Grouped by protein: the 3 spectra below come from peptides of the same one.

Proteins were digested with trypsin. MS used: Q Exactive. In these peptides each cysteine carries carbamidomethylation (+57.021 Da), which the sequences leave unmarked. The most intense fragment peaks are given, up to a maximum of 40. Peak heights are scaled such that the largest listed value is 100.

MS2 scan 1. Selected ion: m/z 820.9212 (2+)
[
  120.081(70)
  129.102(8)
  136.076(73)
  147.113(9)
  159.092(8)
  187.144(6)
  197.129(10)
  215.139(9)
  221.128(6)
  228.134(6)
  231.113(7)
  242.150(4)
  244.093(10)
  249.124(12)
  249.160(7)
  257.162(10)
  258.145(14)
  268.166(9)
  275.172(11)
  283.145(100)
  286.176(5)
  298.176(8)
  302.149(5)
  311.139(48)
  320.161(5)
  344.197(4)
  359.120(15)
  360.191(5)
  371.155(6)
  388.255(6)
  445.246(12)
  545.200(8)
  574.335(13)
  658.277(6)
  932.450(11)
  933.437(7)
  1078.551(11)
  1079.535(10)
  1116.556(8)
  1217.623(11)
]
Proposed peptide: FYITAINEDWIQK (almost certain)
Peak identities:
ion	m/z
imm F	120.081
y1-H2O	129.102
imm Y	136.076
y1	147.113
imm W	159.092
int IT-CO	187.144
int IT-H2O	197.129
int IT	215.139
int IN	228.134
int IQ	242.150
int NE	244.093
y2-H2O	257.162
y2-NH3	258.145
int ITA-H2O	268.166
y2	275.172
a2	283.145
int ITA	286.176
b2	311.139
int NED	359.120
y3	388.255
int NEDW	545.200
y4	574.335
y7	932.450
y9	1116.556
y10	1217.623

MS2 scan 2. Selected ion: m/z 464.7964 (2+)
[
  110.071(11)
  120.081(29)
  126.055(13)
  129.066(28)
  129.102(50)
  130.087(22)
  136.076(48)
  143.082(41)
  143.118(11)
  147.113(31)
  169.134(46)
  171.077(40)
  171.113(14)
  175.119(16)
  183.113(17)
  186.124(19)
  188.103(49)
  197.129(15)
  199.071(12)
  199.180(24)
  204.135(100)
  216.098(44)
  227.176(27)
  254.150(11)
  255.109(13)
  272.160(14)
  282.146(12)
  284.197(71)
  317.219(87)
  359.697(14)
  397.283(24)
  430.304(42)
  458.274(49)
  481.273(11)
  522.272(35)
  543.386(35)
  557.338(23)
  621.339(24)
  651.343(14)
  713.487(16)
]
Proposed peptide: NTGIIILGK (almost certain)
Peak identities:
ion	m/z
y1-H2O	129.102
y1-NH3	130.087
y1	147.113
y2-H2O	186.124
a2	188.103
b2-NH3	199.071
y2	204.135
b2	216.098
int TGI-H2O	254.150
b3-H2O	255.109
int TGI	272.160
int GII	284.197
y3	317.219
int GIII	397.283
y4	430.304
b5-H2O	481.273
y5	543.386
y7	713.487

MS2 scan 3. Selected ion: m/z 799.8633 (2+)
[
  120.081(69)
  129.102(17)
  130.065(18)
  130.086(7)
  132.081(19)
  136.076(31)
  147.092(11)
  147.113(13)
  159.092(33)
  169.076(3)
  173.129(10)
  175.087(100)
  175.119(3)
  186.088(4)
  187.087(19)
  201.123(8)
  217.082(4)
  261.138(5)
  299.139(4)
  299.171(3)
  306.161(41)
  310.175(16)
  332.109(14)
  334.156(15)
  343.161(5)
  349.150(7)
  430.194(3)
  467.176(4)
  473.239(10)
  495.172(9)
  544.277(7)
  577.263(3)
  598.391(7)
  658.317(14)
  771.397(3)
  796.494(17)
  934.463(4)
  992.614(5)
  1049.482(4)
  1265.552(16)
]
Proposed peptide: FWSEDYINAYYK (almost certain)
Peak identities:
ion	m/z
imm F	120.081
y1-H2O	129.102
y1-NH3	130.086
imm Y	136.076
y1	147.113
imm W	159.092
int NA	186.088
int SE	217.082
int INA	299.171
a2	306.161
y2	310.175
int SED	332.109
b2	334.156
int NAY	349.150
y3	473.239
int SEDY	495.172
y4	544.277
y5	658.317
y6	771.397
y7	934.463
y8	1049.482
y10	1265.552

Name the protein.
Chemotaxis protein CheW (cheW-1, S6A3I6, Treponema pedis).

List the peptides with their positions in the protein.
FYITAINEDWIQK (219-231), FWSEDYINAYYK (268-279), NTGIIILGK (415-423).

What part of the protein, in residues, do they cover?
8% of the protein: 34 of 447 residues.